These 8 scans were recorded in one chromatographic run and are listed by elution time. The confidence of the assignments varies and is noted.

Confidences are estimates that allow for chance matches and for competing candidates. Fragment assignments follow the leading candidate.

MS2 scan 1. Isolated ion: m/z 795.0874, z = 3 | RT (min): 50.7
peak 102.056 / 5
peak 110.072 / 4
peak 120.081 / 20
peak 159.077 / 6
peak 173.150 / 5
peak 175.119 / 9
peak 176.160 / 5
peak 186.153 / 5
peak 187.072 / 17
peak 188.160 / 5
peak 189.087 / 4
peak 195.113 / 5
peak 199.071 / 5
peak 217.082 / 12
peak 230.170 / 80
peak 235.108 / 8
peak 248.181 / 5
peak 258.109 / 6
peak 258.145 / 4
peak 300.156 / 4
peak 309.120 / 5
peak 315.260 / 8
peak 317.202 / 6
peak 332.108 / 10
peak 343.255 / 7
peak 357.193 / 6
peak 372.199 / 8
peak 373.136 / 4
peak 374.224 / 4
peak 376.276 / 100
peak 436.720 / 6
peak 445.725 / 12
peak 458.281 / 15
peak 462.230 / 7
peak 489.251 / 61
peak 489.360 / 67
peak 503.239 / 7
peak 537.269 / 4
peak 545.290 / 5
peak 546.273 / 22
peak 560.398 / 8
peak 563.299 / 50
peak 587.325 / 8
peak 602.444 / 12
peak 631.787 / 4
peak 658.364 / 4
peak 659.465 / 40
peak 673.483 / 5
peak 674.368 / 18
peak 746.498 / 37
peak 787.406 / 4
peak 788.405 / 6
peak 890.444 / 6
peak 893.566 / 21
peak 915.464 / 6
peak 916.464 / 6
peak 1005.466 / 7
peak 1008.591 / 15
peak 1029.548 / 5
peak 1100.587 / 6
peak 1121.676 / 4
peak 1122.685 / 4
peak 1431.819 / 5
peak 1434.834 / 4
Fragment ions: {"imm(E)": 102.056, "imm(F)": 120.081, "int. DA-28": 159.077, "int. DA": 187.072, "int. SE-28": 189.087, "int. SE-18": 199.071, "int. SE": 217.082, "cleaved tag": 230.170, "int. FS": 235.108, "int. AGE": 258.109, "int. SGL": 258.145, "int. GEL": 300.156, "int. SED": 332.108, "b6-18(2+)": 372.199, "int. EDAG": 373.136, "y1": 376.276, "b7-18(2+)": 436.720, "b7(2+)": 445.725, "y2": 489.360, "b8(2+)": 503.239, "y3": 602.444, "b11(2+)": 631.787, "y4": 659.465, "b5": 674.368, "y5": 746.498, "b7": 890.444, "y6": 893.566, "b8": 1005.466, "y7": 1008.591, "y8": 1121.676, "y8 iso1": 1122.685}
Call: SGDGK(tmt)SEDAGELDFSGLLK(tmt) (almost certain)

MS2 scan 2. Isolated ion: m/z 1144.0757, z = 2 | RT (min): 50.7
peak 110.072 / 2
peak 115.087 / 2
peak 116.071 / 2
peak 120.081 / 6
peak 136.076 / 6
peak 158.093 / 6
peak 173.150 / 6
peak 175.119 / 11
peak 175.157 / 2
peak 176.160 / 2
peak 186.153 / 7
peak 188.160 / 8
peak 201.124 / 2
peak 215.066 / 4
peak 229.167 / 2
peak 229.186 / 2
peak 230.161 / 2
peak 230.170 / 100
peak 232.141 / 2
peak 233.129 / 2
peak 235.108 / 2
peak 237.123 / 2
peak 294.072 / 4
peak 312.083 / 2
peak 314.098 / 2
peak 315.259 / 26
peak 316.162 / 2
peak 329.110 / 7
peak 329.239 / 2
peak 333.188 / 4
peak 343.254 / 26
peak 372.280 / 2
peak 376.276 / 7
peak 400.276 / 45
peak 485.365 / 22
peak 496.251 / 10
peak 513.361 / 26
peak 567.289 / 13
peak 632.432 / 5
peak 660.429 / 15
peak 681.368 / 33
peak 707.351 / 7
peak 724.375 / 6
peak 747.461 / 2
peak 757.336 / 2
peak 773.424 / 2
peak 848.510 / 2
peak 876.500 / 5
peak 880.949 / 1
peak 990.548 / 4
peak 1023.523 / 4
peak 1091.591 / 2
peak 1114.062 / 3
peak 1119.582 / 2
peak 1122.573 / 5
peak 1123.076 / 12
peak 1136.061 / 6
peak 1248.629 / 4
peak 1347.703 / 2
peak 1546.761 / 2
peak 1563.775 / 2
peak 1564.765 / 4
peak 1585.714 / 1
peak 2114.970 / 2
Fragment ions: {"imm(F)": 120.081, "imm(Y)": 136.076, "y1-17": 158.093, "y1": 175.119, "int. VT": 201.124, "cleaved tag": 230.170, "y2": 232.141, "int. FS": 235.108, "a1": 315.259, "y3-17": 316.162, "y3": 333.188, "b1": 343.254, "a2": 372.280, "b2": 400.276, "a3": 485.365, "y4": 496.251, "b3": 513.361, "y5": 567.289, "a4": 632.432, "b4": 660.429, "b5": 747.461, "a6": 848.510, "b6": 876.500, "b7": 990.548, "a8": 1091.591, "b8": 1119.582, "b9": 1248.629, "b10": 1347.703, "b12-17": 1546.761, "b12": 1563.775}
Call: (tmt)-IGIFSENEEVTDRAYTGR as its M+1 isotope (highly likely)

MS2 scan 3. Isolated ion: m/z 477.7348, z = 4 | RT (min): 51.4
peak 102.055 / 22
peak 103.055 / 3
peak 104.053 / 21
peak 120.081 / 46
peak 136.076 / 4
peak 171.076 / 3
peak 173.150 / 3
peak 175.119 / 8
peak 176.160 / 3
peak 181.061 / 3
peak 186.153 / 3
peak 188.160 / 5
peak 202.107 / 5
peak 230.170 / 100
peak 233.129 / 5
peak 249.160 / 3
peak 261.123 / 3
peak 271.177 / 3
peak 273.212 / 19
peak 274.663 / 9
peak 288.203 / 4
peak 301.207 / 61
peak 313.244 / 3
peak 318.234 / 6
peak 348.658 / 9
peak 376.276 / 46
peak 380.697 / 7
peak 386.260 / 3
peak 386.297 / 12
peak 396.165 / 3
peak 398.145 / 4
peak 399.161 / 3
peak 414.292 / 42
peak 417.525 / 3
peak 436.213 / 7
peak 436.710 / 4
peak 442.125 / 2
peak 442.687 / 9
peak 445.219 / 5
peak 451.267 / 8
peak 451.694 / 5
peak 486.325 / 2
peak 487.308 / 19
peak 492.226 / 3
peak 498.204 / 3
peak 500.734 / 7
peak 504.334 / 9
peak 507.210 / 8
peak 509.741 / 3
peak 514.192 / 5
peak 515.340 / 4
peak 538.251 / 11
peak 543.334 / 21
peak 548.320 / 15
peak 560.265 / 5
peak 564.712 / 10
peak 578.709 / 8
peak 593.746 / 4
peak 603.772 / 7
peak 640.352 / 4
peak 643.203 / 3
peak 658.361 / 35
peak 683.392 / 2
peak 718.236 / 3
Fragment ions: {"imm(E)": 102.055, "imm(M)": 104.053, "imm(F)": 120.081, "cleaved tag": 230.170, "a1": 273.212, "b1": 301.207, "y1": 376.276, "a2": 386.297, "b2": 414.292, "y5-18(2+)": 436.213, "y5-17(2+)": 436.710, "y5(2+)": 445.219, "y2-18": 486.325, "y2-17": 487.308, "y6-18(2+)": 500.734, "y2": 504.334, "y6(2+)": 509.741, "a3": 515.340, "b3": 543.334, "y7(2+)": 560.265, "b4-18": 640.352, "b4": 658.361}
Call: (tmt)-AIEDMTEEAFQK(tmt) with a calcium ion in place of two protons (+37.947 Da) (unlocalised) (highly likely)

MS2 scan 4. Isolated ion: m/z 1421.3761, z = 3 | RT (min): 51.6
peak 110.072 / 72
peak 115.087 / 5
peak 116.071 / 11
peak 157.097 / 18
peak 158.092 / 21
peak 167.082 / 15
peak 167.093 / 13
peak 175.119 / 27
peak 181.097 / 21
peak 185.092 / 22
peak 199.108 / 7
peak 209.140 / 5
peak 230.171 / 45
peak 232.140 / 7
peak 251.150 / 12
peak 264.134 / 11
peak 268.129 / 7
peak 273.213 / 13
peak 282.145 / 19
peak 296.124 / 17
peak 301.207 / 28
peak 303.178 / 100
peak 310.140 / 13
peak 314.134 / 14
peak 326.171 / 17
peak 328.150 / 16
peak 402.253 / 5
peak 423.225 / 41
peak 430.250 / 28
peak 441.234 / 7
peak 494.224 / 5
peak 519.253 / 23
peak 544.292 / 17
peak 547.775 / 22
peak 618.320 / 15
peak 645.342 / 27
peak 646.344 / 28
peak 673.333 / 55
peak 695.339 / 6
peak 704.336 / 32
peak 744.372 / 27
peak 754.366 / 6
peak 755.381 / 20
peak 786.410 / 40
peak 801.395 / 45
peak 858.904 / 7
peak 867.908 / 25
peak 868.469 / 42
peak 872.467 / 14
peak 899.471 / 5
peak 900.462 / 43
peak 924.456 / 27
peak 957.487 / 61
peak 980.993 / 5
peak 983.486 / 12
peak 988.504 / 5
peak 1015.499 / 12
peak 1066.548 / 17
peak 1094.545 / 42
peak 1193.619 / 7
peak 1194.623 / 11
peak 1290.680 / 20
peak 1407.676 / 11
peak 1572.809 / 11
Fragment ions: {"imm(H)": 110.072, "int. GV": 157.097, "y1-17": 158.092, "int. PS-18": 167.082, "y1": 175.119, "int. PT-18": 181.097, "int. PS": 185.092, "int. PT": 199.108, "cleaved tag": 230.171, "y2": 232.140, "int. LH": 251.150, "int. SPP-18": 264.134, "a1": 273.213, "int. SPP": 282.145, "int. PSE-18": 296.124, "b1": 301.207, "y3": 303.178, "int. EPT-18": 310.140, "int. PSE": 314.134, "int. PLD": 326.171, "int. EPT": 328.150, "a2": 402.253, "int. PPLD": 423.225, "b2": 430.250, "int. PTEI": 441.234, "y5": 519.253, "b3": 544.292, "b9(2+)": 547.775, "y6": 618.320, "a4": 645.342, "a4 iso1": 646.344, "b4": 673.333, "b12-18(2+)": 695.339, "b12(2+)": 704.336, "b5": 744.372, "y7": 755.381, "y15(2+)": 786.410, "b6": 801.395, "b15-18(2+)": 858.904, "b15(2+)": 867.908, "y8": 868.469, "a7": 872.467, "b7": 900.462, "b16(2+)": 924.456, "b8": 957.487, "b17(2+)": 980.993, "y9": 983.486, "b18-18(2+)": 1015.499, "a9": 1066.548, "b9": 1094.545, "y11": 1193.619, "y11 iso1": 1194.623, "y12": 1290.680, "b12": 1407.676}
Call: (tmt)-AENEAGVGHPSEPTEILSIEDPTSPPSPPLDLHVTDAGR as its M+1 isotope (almost certain)

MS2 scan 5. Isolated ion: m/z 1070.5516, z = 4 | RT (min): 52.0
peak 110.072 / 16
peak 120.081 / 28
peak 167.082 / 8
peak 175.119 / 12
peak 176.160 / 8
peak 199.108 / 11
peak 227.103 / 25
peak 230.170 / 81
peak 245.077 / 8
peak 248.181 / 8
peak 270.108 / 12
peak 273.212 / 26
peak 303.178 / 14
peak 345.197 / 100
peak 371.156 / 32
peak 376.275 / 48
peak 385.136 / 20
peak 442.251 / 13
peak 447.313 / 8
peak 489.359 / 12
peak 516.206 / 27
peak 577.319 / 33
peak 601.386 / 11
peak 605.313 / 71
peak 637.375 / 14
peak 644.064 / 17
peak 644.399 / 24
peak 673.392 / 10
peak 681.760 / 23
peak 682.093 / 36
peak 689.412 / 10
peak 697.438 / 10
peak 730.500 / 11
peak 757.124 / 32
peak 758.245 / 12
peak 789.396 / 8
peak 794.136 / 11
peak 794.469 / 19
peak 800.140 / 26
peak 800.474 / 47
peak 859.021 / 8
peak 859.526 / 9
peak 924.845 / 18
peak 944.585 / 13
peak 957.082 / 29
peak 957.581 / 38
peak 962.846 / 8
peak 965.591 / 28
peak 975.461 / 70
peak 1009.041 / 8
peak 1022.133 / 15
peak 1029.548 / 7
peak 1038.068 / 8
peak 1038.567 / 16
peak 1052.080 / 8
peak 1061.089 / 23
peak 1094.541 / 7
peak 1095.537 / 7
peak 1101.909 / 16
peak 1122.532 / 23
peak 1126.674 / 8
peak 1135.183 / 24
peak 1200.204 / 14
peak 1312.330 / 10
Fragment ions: {"imm(F)": 120.081, "int. EP-28": 199.108, "int. EP": 227.103, "cleaved tag": 230.170, "int. DE": 245.077, "int. PGD": 270.108, "b1": 345.197, "int. PSAD": 371.156, "y1": 376.275, "int. PGDD": 385.136, "b2": 442.251, "y2": 489.359, "a3": 577.319, "b3": 605.313, "y15(3+)": 644.064, "y15(3+) iso1": 644.399, "y16(3+)": 681.760, "y16(3+) iso1": 682.093, "y10(2+)": 697.438, "y4": 730.500, "y18(3+)": 757.124, "b5": 789.396, "y19(3+)": 800.140, "y19(3+) iso1": 800.474, "y13-17(2+)": 859.021, "y13-17(2+) iso1": 859.526, "y15-17(2+)": 957.082, "y15-17(2+) iso1": 957.581, "y23(3+)": 962.846, "y15(2+)": 965.591, "b7": 975.461, "y16(2+)": 1022.133, "a8": 1094.541, "a8 iso1": 1095.537, "b8": 1122.532, "y18-17(2+)": 1126.674, "y18(2+)": 1135.183}
Call: (tmt)-DPYPSADFPGDDEEDEPEIPVSPRPRPLAELQLK(tmt) as its M+2 isotope (highly likely)

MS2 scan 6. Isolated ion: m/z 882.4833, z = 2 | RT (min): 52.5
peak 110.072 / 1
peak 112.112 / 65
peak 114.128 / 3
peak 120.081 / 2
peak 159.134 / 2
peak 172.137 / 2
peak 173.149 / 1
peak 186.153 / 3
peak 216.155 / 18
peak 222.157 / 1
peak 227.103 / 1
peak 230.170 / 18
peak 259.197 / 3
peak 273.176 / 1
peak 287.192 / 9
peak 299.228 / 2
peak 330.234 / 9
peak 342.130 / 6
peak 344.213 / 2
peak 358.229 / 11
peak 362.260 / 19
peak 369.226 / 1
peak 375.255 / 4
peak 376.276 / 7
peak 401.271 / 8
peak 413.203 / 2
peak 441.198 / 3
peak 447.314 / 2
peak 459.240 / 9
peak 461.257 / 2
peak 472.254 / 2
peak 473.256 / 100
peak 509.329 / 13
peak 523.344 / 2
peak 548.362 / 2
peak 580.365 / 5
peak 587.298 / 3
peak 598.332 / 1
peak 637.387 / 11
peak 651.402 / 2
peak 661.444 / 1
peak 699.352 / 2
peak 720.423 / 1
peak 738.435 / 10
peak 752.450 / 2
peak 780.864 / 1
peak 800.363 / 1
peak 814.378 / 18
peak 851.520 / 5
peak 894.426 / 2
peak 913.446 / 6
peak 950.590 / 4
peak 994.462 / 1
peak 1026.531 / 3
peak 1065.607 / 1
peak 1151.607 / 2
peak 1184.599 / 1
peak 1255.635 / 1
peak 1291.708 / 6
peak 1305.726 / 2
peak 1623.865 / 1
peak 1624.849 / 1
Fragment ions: {"imm(F)": 120.081, "int. PE": 227.103, "cleaved tag": 230.170, "a1": 259.197, "b1": 287.192, "a2": 330.234, "int. DPE": 342.130, "b2": 358.229, "y1": 376.276, "int. PEDV": 441.198, "b3": 473.256, "y2": 523.344, "y3": 580.365, "y4": 637.387, "b5": 699.352, "y5-18": 720.423, "y5": 738.435, "b6": 814.378, "y6": 851.520, "b7": 913.446, "y7": 950.590, "b8": 1026.531, "y8": 1065.607, "b10": 1184.599, "y10": 1291.708}
Call: (tmt)-GADPEDVITGGFK(tmt) (more likely than not)

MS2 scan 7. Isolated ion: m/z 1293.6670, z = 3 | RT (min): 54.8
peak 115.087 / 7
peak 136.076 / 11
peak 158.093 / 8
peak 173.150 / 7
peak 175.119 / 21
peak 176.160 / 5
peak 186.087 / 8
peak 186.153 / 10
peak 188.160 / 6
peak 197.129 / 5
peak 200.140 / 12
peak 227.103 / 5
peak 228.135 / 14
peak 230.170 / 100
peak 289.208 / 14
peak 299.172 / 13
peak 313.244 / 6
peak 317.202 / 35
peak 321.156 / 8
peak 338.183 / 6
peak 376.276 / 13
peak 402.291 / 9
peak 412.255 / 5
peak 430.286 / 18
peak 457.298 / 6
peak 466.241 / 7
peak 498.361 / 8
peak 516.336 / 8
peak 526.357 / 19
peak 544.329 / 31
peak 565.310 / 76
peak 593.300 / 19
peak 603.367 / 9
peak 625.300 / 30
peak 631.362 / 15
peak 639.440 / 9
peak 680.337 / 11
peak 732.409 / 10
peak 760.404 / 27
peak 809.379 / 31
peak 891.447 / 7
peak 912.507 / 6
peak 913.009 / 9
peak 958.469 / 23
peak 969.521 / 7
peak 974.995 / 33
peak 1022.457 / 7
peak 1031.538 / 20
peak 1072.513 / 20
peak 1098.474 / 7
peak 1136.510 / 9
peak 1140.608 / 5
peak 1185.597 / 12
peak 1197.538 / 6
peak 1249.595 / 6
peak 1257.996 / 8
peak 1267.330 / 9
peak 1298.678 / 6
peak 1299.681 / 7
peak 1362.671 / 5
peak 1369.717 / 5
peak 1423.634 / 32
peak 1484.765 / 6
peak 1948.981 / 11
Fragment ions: {"imm(Y)": 136.076, "y1-17": 158.093, "y1": 175.119, "int. LN-28": 200.140, "int. PE": 227.103, "int. LN": 228.135, "cleaved tag": 230.170, "a1": 289.208, "b1": 317.202, "y2-17": 321.156, "y2": 338.183, "a2": 402.291, "int. NILA": 412.255, "b2": 430.286, "y3": 466.241, "a3": 516.336, "int. PAK(tmt)": 526.357, "b3": 544.329, "y4": 565.310, "a4": 603.367, "b4": 631.362, "int. LPAK(tmt)": 639.440, "y5": 680.337, "a5": 732.409, "b5": 760.404, "y6": 809.379, "b7-64": 958.469, "y15(2+)": 974.995, "b7": 1022.457, "y16(2+)": 1031.538, "b8-64": 1072.513, "y9": 1098.474, "b8": 1136.510, "b9-64": 1185.597, "y10": 1197.538, "b9": 1249.595, "b10-64": 1298.678, "b10-64 iso1": 1299.681, "b10": 1362.671, "b11-64": 1369.717, "y12": 1423.634, "y15": 1948.981}
Call: (tmt)-SLNSEM(ox)DNILAN(deam)LRLPAK(tmt)PEVSSDEDVQYR (more likely than not); else (tmt)-SLNSEM(ox)DNILANLRLPAK(tmt)PEVSSDEDVQYR as its M+1 isotope (less likely)
The 1 Da shift has two readings: isotope or deamidation.

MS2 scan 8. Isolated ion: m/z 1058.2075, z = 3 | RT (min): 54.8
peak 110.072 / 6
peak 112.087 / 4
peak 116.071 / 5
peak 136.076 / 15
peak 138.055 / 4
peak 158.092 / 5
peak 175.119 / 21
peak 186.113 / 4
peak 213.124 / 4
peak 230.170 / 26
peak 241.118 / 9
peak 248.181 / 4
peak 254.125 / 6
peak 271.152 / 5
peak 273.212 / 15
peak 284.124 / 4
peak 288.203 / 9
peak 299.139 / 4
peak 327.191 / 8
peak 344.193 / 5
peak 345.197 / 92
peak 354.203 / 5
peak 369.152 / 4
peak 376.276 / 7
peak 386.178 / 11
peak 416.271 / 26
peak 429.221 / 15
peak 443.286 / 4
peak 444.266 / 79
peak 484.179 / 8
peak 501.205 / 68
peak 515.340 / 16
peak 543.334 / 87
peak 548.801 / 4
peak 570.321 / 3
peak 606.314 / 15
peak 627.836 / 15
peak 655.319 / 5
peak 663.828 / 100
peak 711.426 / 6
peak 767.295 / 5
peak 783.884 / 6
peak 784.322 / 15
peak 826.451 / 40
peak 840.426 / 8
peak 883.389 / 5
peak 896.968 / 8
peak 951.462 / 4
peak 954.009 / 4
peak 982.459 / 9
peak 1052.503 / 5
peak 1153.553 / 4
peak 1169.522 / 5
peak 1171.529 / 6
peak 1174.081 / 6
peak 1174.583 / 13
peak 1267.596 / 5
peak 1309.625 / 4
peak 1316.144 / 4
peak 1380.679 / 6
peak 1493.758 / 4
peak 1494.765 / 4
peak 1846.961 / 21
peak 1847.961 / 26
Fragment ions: {"imm(R-17)": 112.087, "imm(Y)": 136.076, "y1-17": 158.092, "y1": 175.119, "int. PE(me)-28": 213.124, "cleaved tag": 230.170, "int. PE(me)": 241.118, "int. NR": 271.152, "int. PAD": 284.124, "y3-17": 344.193, "b1": 345.197, "int. PE(me)I": 354.203, "int. DNR": 386.178, "a2": 416.271, "b2": 444.266, "int. DNRD": 501.205, "a3": 515.340, "b3": 543.334, "b8(2+)": 548.801, "b9(2+)": 606.314, "b10-17(2+)": 655.319, "b10(2+)": 663.828, "b5": 711.426, "b12(2+)": 783.884, "b6": 826.451, "b13(2+)": 840.426, "b14(2+)": 896.968, "y7": 951.462, "y8": 1052.503, "y9": 1153.553, "y19(2+)": 1174.081, "y19(2+) iso1": 1174.583, "y10": 1267.596, "b10-17": 1309.625, "y11": 1380.679, "y12": 1493.758, "y12 iso1": 1494.765, "y15": 1846.961, "y15 iso1": 1847.961}
Call: (tmt)-DVVPADNRDDPE(me)IILNTTTYYYSVR (highly likely)

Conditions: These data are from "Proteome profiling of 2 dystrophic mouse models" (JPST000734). The sample was sourced from Mus musculus. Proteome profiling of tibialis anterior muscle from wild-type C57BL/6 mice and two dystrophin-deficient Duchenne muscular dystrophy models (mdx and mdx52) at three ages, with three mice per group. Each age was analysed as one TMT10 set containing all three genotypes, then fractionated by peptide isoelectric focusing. The sample: strain: C57BL/6 background; material: tibialis anterior muscle; health: mixed: healthy and Duchenne muscular dystrophy models; time: 80 weeks of age; multiplexed genotypes: wild type, mdx, mdx52 (3 mice each); fraction: IEF fraction 18. Protein cleavage by trypsin. How were the spectra acquired? On Q Exactive, using HCD.